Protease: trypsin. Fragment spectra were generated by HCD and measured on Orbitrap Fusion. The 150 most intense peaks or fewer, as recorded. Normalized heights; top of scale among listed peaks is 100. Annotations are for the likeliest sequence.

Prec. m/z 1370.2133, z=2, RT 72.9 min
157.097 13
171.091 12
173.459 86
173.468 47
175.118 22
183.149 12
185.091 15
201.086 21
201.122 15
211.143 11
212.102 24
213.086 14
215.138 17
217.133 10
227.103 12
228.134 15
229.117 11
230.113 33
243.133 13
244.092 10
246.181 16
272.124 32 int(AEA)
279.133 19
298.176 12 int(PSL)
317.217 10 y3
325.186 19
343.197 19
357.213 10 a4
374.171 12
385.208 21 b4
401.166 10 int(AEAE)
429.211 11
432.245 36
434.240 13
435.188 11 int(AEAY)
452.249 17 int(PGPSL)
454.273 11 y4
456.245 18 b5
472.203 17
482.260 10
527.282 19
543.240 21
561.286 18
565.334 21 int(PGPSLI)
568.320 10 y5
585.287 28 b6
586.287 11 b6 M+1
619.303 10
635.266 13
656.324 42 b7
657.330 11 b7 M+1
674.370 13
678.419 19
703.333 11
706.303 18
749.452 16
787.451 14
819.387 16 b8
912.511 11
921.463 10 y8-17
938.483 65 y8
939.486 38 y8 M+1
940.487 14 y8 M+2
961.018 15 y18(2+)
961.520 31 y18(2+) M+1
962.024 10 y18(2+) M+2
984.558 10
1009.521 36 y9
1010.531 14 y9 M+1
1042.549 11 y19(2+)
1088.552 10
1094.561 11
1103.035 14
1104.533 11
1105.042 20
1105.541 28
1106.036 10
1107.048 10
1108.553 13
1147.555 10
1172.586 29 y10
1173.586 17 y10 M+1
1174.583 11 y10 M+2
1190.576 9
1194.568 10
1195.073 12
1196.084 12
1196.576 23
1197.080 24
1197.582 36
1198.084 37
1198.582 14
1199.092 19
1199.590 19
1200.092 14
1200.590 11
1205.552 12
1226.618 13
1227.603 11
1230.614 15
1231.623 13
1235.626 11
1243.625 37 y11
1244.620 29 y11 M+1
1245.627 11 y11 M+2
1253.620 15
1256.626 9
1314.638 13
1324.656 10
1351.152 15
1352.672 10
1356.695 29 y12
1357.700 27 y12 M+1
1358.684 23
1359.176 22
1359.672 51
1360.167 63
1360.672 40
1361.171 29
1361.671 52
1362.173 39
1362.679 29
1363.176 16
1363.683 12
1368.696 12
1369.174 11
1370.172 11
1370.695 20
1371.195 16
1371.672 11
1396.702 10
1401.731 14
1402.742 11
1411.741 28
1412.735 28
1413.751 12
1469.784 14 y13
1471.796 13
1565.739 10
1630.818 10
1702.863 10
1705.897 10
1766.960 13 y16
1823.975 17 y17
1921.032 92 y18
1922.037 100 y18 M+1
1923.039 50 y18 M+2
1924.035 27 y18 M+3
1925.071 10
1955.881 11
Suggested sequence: AIAEAEAYPGPSLIIAYAPC[+57.0215]INHGIK (75%); alternatively AIAEAEAYPGPSLIIAYAPC[+57.0215]INHGLK (25%)
Mass alone cannot separate the I and L versions.